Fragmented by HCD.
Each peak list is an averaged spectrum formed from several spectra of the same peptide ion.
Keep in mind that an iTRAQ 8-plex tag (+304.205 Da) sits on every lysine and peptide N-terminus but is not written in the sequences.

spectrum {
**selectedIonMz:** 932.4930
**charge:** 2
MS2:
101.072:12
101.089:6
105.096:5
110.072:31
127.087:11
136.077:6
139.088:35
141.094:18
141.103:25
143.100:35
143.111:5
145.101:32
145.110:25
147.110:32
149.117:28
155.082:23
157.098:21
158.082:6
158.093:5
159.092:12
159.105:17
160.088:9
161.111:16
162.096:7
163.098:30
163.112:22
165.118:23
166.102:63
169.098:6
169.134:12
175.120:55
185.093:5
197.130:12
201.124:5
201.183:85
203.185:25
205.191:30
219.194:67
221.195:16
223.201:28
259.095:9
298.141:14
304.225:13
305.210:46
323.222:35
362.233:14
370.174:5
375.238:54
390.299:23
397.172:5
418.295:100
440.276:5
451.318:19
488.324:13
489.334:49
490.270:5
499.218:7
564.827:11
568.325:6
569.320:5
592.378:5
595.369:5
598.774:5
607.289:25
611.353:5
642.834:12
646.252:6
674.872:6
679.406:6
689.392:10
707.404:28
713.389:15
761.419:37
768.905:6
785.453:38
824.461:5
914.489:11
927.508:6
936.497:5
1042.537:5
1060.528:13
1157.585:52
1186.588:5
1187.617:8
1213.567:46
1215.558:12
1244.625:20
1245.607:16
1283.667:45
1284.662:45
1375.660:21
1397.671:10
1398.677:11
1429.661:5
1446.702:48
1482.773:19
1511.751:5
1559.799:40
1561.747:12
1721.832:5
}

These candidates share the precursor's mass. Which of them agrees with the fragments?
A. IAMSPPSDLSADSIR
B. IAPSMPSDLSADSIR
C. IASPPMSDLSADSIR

IAMSPPSDLSADSIR, listed as A. Matching b and y ions: 12 for A, 9 for B and 8 for C.

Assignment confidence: confident
Matched peaks: {"y1 +R": 175.120, "y3 +SI": 375.238, "y4 +D": 490.270, "y7 +LSA": 761.419, "y10 +PSD": 1060.528, "y11 +P": 1157.585, "y12 +S": 1244.625, "y13 +M": 1375.660, "y14 +A": 1446.702, "b1 +I": 418.295, "b2 +A": 489.334, "b4 +MS": 707.404, "y1-NH3": 158.093, "y10-H2O": 1042.537, "y14-NH3": 1429.661, "b4-H2O": 689.392, "a1": 390.299, "a3": 592.378, "a4": 679.406, "internal-PPSD": 397.172, "intact tag": 305.210}